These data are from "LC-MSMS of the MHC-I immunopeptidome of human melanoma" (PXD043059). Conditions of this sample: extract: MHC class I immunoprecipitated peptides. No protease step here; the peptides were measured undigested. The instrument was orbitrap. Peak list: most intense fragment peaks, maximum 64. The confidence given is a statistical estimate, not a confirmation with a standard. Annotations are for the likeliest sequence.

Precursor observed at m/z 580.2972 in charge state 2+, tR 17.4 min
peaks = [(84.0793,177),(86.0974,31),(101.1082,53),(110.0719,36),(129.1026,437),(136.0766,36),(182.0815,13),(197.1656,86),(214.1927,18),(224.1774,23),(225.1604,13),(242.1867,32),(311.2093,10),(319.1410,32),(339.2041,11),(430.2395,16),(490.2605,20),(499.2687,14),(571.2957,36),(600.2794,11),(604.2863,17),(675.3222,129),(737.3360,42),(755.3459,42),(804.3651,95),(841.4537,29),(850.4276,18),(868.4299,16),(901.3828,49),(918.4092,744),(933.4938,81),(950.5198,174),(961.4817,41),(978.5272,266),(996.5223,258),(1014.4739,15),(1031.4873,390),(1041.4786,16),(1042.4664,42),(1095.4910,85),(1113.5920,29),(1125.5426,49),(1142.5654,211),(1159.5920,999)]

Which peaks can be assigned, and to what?
86.0974: Imm-L/I
101.1082: a1+
110.0719: Imm-H
136.0766: Imm-Y
182.0815: y1+
214.1927: a2+
224.1774: b2-H2O+
225.1604: b2-NH3+
242.1867: b2+
319.1410: y2+
339.2041: b3-NH3+
571.2957: precursor-H2O++
604.2863: y4+
675.3222: y5+
804.3651: y6+
841.4537: b7+
901.3828: y7-NH3+
918.4092: y7+
961.4817: b8-NH3+
1014.4739: y8-NH3+
1031.4873: y8+
1159.5920: precursor+

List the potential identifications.
KINEAREHY (0.99)

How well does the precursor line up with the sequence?
The computed m/z is 580.2964; the error is therefore +1.4 ppm.

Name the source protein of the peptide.
Dynein axonemal heavy chain 9 (DNAH9, Q9NYC9), residues 3667 to 3675.

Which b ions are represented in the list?
b2 and b7.